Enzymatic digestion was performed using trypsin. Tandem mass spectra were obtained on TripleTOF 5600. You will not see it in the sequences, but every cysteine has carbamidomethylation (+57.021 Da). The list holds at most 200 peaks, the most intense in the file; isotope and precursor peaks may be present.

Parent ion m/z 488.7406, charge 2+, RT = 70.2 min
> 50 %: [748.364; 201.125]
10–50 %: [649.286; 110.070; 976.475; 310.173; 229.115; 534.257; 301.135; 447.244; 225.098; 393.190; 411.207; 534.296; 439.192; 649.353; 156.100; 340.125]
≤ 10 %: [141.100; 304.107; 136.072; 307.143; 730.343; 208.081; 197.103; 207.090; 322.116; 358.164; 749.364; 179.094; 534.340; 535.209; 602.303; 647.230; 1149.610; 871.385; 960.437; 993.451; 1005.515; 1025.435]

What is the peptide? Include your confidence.
DIVDSHYK (confidence 99%)

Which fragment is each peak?
mz,ion
110.07,Imm-H
136.07,Imm-Y
201.13,a2
229.12,b2
310.17,y2
447.24,y3
534.26,y4
649.29,y5
730.34,y6-H2O
748.36,y6
749.36,y6 isotope

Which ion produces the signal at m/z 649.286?
The m/z 649.286 peak is y5, meaning the last 5 residues (DSHYK), charge 1+.

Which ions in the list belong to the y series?
y2, y3, y4, y5 and y6.